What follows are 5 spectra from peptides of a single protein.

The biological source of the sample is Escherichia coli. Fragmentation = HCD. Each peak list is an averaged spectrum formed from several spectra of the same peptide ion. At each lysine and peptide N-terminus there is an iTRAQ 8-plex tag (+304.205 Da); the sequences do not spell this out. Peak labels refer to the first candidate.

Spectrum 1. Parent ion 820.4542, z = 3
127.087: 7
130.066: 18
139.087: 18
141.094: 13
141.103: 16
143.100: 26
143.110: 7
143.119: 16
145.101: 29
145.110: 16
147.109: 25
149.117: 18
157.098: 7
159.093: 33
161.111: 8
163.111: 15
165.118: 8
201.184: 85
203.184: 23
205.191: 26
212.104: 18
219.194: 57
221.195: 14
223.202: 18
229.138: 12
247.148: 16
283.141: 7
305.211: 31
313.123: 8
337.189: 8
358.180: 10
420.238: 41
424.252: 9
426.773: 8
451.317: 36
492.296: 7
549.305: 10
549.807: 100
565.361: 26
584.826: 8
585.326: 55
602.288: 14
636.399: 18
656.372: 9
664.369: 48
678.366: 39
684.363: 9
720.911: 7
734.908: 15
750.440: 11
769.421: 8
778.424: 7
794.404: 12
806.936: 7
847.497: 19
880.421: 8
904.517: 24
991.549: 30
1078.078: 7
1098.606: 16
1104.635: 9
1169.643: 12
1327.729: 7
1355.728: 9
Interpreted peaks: 549.807 = b4^2; 585.326 = b5^2; 420.238 = b1; 678.366 = b6^2; 451.317 = y1; 159.093 = imm W; 305.211 = cleaved tag; 991.549 = y7; 565.361 = y2; 904.517 = y6; 847.497 = y5; 212.104 = int. PN; 636.399 = y3; 1098.606 = b4; 734.908 = b7^2; 1169.643 = b5; 750.440 = y4; 424.252 = y5^2; 1104.635 = y8; 1355.728 = b6; 426.773 = b2^2; 769.421 = b8-H2O^2; 1327.729 = a6; 283.141 = int. PNA; 778.424 = b8^2; 806.936 = b9^2; 492.296 = b3^2
Peptide: DKMDAWLSGPNANK (firm)

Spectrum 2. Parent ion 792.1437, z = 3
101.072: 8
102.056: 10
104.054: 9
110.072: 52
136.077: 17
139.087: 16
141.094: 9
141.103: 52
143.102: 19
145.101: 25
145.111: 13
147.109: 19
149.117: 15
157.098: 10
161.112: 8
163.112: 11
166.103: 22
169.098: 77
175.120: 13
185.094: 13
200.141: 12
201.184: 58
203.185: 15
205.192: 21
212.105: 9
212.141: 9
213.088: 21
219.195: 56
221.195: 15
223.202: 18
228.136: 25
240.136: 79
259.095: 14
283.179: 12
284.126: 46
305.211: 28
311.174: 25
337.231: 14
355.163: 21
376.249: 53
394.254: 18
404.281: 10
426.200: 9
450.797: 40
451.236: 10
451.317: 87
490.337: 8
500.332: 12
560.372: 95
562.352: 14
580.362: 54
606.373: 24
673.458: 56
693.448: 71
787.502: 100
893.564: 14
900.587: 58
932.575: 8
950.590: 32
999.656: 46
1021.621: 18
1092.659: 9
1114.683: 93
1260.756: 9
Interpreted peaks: 787.502 = b5; 560.372 = b3; 1114.683 = b8; 451.317 = y1; 240.136 = int. PAA; 169.098 = int. PA; 693.448 = y3; 900.587 = b6; 673.458 = b4; 580.362 = y2; 376.249 = b1; 141.103 = int. PA-CO; 999.656 = b7; 284.126 = int. DPA; 950.590 = y6; 305.211 = cleaved tag; 311.174 = int. PAAA; 228.136 = int. IN; 213.088 = int. DP; 355.163 = int. DPAA; 1021.621 = y7; 893.564 = y5; 562.352 = y2-H2O; 185.094 = int. DP-CO; 200.141 = int. IN-CO; 102.056 = imm E; 1092.659 = y8; 1260.756 = y10; 932.575 = y6-H2O
Peptide: ALAINLVDPAAAGTVIEK (firm)

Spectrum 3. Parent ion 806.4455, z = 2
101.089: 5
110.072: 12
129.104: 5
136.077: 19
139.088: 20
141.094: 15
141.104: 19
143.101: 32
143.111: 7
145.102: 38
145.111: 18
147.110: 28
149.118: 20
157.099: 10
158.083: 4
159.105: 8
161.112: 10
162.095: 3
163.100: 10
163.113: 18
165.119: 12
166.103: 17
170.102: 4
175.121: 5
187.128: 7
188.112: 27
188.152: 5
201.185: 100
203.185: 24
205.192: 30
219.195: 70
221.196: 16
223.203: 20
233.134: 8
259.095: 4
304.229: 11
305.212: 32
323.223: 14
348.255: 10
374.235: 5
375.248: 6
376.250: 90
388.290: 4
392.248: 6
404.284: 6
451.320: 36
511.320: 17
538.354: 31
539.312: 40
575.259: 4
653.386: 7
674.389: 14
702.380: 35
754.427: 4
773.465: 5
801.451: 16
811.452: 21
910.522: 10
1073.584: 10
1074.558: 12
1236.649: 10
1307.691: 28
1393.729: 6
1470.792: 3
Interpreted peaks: 376.250 = b1; 539.312 = b2; 451.320 = y1; 702.380 = b3; 305.212 = cleaved tag; 538.354 = y2; 811.452 = y5; 136.077 = imm Y; 511.320 = a2; 801.451 = b4; 674.389 = a3; 1074.558 = b7; 1073.584 = y7; 910.522 = y6; 348.255 = a1; 1236.649 = y8; 653.386 = y3; 773.465 = a4; 754.427 = y4
Peptide: AYYVGTDSK (firm)

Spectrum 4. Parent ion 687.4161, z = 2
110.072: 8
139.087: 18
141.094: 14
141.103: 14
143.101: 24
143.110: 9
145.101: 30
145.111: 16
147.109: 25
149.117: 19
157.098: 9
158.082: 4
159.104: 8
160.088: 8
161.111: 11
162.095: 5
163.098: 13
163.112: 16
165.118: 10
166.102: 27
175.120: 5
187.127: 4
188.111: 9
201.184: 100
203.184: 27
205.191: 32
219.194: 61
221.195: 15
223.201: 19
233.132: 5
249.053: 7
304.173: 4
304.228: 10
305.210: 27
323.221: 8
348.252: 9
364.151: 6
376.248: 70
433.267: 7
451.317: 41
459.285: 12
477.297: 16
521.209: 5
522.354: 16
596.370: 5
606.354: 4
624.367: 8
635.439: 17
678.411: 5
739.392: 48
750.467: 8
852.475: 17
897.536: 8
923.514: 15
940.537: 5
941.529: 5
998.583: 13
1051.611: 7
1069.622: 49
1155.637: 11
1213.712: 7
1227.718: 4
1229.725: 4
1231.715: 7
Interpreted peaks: 376.248 = b1; 739.392 = b4; 451.317 = y1; 305.210 = cleaved tag; 635.439 = y3; 852.475 = b5; 522.354 = y2; 477.297 = b2; 923.514 = b6; 998.583 = y6; 459.285 = b2-H2O; 348.252 = a1; 897.536 = y5; 750.467 = y4; 624.367 = b3; 364.151 = int. TFD; 678.411 = precursor-H2O^2; 596.370 = a3; 606.354 = b3-H2O
Peptide: ATFDLAK (firm)

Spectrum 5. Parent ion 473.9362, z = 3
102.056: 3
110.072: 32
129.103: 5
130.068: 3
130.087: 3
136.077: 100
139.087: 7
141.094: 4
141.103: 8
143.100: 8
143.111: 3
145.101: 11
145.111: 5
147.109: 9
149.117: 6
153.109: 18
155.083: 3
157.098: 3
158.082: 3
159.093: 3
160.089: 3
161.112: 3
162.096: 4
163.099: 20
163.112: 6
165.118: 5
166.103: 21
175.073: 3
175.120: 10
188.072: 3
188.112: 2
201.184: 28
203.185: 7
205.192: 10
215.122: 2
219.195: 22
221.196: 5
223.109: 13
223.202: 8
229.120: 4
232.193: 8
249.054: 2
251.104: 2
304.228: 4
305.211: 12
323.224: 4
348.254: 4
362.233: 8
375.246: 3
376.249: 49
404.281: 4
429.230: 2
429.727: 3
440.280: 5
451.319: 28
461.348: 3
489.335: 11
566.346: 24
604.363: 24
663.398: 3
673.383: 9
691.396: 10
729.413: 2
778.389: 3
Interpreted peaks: 136.077 = imm Y; 376.249 = b1; 451.319 = y1; 604.363 = b3; 566.346 = y2; 223.109 = int. SY-CO; 305.211 = cleaved tag; 489.335 = b2; 691.396 = b4; 673.383 = b4-H2O; 229.120 = int. LD; 348.254 = a1; 663.398 = a4; 251.104 = int. SY; 729.413 = y3
Peptide: ALDSYDK (firm)

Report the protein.
D-galactose/methyl-galactoside binding periplasmic protein MglB (mglB, P0AEE5).

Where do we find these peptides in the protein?
ALAINLVDPAAAGTVIEK (85-102), ALDSYDK (121-127), AYYVGTDSK (128-136), DKMDAWLSGPNANK (213-226), ATFDLAK (287-293).

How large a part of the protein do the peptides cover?
In residues: 55 of 332, or 17%.